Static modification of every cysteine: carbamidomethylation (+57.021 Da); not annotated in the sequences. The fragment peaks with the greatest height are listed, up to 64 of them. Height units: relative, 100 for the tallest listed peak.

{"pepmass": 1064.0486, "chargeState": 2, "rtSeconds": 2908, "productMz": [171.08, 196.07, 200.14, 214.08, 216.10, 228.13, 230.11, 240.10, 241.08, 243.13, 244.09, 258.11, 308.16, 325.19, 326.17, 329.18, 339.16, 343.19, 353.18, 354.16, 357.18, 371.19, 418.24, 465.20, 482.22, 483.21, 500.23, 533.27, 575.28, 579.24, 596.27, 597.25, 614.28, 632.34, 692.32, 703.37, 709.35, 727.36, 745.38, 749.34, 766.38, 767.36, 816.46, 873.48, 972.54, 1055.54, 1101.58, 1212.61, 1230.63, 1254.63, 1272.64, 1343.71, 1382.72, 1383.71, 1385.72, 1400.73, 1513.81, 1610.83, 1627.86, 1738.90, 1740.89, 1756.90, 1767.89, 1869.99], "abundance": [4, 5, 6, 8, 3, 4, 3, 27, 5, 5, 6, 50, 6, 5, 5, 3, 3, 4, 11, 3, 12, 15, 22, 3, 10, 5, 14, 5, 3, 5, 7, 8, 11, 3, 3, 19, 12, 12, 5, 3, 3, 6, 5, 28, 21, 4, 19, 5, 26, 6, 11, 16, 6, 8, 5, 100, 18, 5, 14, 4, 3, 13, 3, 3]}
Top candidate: no reliable match

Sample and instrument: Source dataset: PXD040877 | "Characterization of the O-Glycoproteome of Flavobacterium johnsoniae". The sample derives from Flavobacterium johnsoniae UW101. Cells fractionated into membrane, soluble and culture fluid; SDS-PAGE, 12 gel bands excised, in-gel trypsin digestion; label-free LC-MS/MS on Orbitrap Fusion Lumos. The sample: strain: UW101; extract: SDS-PAGE gel bands, trypsin digest. The proteins had been digested by trypsin. The peptides were measured on Orbitrap Fusion Lumos.